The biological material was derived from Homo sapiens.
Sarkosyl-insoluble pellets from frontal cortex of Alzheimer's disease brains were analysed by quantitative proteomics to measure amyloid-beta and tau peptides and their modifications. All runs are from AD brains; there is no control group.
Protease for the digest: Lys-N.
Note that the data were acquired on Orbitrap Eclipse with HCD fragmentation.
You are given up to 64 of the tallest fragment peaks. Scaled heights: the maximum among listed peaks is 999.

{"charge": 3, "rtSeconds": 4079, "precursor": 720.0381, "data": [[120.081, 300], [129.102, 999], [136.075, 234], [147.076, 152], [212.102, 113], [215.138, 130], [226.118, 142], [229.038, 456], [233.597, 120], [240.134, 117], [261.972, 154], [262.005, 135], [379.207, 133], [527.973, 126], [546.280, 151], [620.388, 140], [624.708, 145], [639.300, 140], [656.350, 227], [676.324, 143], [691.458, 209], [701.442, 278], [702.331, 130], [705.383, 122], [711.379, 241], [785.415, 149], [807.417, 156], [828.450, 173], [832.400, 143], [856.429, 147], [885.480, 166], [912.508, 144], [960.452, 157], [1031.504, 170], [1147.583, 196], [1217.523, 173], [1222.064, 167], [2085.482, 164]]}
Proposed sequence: KKAEAAASALADADADLEERL (confidence 0.90)
Elemental formula: C90H152N26O35; Order not fixed by the main ion series: A3-S8, L10-D12, D14-L17, E18-L21
What each peak is: 129.102 is b2++, 379.207 is b8++, 546.280 is y4, 828.450 is b9, 960.452 is y8, 1031.504 is y9